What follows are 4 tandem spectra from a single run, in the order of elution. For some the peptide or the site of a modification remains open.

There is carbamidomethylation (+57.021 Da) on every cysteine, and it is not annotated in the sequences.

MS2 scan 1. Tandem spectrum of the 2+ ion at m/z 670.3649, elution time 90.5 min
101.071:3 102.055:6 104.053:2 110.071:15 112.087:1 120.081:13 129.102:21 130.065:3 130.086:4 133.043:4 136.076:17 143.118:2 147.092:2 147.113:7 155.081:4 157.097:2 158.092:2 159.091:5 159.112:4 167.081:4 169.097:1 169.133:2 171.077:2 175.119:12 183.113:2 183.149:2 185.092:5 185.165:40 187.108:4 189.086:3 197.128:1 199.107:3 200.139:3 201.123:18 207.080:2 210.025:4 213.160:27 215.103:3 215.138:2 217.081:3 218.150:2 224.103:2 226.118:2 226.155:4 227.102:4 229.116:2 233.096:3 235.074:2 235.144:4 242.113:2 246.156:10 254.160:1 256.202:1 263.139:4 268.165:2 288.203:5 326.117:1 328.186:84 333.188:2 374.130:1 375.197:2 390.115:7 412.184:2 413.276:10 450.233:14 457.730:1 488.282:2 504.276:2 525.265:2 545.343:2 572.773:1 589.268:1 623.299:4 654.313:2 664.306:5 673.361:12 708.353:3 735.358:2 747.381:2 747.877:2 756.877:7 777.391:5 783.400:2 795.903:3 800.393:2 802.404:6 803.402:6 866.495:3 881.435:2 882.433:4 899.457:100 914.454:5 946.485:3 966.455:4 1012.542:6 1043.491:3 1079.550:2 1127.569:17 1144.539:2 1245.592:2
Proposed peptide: LVDIPEGQLEAR (prob. 0.99)
Molecular formula: C58H98N16O20 | Error: +0.7 ppm | Bonds covered: 9 of 11 | Taxon: Homo sapiens
Annotation:
ion	m/z
y1	175.119
y2	246.156
y3	375.197
y4	488.282
y6	673.361
y7	802.404
y8	899.457
y8²⁺	450.233
y9	1012.542
y10	1127.569
b2	213.160
b3	328.186
y1-NH3	158.092
y8-NH3	882.433
a2	185.165
VD-CO internal	187.108
PE-CO internal	199.107
DI-CO internal	201.123
VD internal	215.103
PE internal	227.102
DI internal	229.116
PEGQ internal	412.184
PEGQL internal	525.265
PEGQLE internal	654.313
imm(Q)	101.071
imm(E)	102.055
imm(R-NH3)	112.087

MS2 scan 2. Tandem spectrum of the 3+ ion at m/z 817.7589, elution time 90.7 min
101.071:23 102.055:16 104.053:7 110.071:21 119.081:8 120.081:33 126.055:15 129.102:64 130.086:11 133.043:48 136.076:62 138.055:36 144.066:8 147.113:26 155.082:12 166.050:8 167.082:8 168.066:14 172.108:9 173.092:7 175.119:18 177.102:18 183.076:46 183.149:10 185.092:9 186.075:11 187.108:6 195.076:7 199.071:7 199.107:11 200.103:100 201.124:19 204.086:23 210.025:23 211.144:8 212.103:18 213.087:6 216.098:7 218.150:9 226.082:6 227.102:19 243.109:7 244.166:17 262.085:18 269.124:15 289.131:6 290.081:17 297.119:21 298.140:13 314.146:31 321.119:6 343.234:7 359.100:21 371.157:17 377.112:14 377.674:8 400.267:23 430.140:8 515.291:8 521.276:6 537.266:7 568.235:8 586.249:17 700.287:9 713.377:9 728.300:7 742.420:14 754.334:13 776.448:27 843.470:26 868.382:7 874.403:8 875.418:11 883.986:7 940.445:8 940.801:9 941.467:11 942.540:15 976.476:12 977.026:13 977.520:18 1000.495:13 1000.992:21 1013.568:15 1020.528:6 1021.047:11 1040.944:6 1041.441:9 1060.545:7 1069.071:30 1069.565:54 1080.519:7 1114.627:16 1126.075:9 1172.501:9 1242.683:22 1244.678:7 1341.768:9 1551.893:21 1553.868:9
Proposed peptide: AQNPSGESQPLVQTAVTNIDRPK picked at isotope +1 (prob. 0.90)
Molecular formula: C103H172N32O37 | Bonds covered: 17 of 22 | Taxon: Homo sapiens
Annotation:
ion	m/z
y1	147.113
y2	244.166
y3	400.267
y4	515.291
y6	742.420
y7	843.470
y8	942.540
y9	1013.568
y10	1114.627
y11	1242.683
y12	1341.768
y14	1551.893
y14²⁺	776.448
y16²⁺	883.986
y18²⁺	977.026
y19²⁺	1020.528
y20²⁺	1069.071
y21²⁺	1126.075
b2	200.103
b3	314.146
y1-H2O	129.102
y1-NH3	130.086
y20-NH3²⁺	1060.545
b2-NH3	183.076
b3-NH3	297.119
a2	172.108
PSGE internal	371.157
PSGESQ internal	586.249
imm(Q)	101.071
imm(E)	102.055
y18²⁺ isotope	977.520
y20²⁺ isotope	1069.565

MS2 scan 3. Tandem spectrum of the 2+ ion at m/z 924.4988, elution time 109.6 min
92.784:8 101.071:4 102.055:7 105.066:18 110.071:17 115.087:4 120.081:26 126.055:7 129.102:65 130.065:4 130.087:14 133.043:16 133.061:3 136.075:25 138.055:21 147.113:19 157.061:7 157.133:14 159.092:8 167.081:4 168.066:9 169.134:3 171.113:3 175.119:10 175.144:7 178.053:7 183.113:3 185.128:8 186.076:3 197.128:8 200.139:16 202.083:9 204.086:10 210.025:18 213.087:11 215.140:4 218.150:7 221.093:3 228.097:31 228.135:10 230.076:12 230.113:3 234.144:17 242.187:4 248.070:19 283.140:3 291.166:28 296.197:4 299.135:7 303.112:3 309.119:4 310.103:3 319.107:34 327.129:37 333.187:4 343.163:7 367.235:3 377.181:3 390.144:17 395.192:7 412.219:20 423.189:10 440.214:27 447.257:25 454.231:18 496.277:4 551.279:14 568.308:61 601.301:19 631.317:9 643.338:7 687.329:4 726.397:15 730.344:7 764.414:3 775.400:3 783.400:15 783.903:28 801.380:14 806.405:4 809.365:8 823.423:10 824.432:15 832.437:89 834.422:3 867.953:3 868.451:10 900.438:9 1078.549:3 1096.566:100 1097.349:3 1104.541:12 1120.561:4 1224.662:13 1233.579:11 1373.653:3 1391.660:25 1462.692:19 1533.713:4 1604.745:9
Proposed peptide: LAPN[+0.9840]NLKPVVAEFYGSK (prob. 0.85); else LAPNN[+0.9840]LKPVVAEFYGSK (prob. 0.15)
The fragments leave the site open.
Molecular formula: C86H134N20O25 | Error: +0.1 ppm | Bonds covered: 14 of 16 | Taxon: Homo sapiens
Annotation (best match):
ion	m/z
y1	147.113
y2	234.144
y3	291.166
y4	454.231
y5	601.301
y6	730.344
y7	801.380
y8	900.438
y10	1096.566
y11	1224.662
y13²⁺	726.397
y14²⁺	783.903
y15²⁺	832.437
y16²⁺	867.953
b2	185.128
y1-H2O	129.102
y1-NH3	130.087
y10-H2O	1078.549
y14-NH3²⁺	775.400
y15-H2O²⁺	823.423
a2	157.133
PVV internal	296.197
PN[+0.9840]N internal	327.129
N[+0.9840]NL internal	343.163
PVVA internal	367.235
PN[+0.9840]NL internal	440.214
PVVAE internal	496.277
PN[+0.9840]NLK internal	568.308
imm(E)	102.055
imm(F)	120.081
imm(Y)	136.075

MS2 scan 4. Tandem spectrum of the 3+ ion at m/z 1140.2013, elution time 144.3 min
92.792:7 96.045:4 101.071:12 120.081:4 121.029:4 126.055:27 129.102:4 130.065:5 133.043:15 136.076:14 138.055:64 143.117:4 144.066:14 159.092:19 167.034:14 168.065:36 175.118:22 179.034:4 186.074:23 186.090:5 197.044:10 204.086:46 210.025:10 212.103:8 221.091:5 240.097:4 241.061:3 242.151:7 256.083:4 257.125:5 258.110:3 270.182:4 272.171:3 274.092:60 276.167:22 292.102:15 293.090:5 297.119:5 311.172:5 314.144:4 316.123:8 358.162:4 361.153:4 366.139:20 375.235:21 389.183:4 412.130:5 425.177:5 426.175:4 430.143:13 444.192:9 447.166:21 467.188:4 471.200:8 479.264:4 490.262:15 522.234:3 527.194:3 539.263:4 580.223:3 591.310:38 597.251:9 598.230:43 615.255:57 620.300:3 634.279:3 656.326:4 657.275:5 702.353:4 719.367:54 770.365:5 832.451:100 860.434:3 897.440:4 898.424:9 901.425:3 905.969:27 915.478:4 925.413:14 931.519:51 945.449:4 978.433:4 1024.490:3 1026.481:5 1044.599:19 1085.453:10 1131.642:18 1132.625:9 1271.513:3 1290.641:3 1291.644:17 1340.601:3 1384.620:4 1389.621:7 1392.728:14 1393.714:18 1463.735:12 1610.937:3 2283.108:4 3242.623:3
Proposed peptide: MGSGNPAPGGVCWLQ[+0.9840]QGQEATCSLVLQTDVTR (prob. 0.30); else MGSGNPAPGGVCWLQQ[+0.9840]GQEATCSLVLQTDVTR (prob. 0.30); else MGSGNPAPGGVCWLQQGQ[+0.9840]EATCSLVLQTDVTR (prob. 0.20); else MGSGNPAPGGVCWLQQGQEATCSLVLQTDVTR picked at isotope +1 (prob. 0.20)
Taxon: Homo sapiens
Annotation (best match):
ion	m/z
y1	175.118
y2	276.167
y3	375.235
y4	490.262
y5	591.310
y6	719.367
y7	832.451
y8	931.519
y9	1044.599
y10	1131.642
y11	1291.644
y12	1392.728
y13	1463.735
b5	447.166
b7	615.255
b11	925.413
b12	1085.453
b13	1271.513
b14	1384.620
y6-NH3	702.353
b5-NH3	430.143
b6-NH3	527.194
b7-H2O	597.251
b7-NH3	598.230
NP internal	212.103
LQ internal	242.151
Q[+0.9840]Q internal	258.110
PGGV internal	311.172
QGQ internal	314.144
GSGN internal	316.123
CSL internal	361.153
PGGVC internal	471.200
PAPGGV internal	479.264
imm(Q)	101.071
imm(C(cam))	133.043
imm(W)	159.092

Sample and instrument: The sample was obtained from Homo sapiens. Fragmentation was carried out by HCD.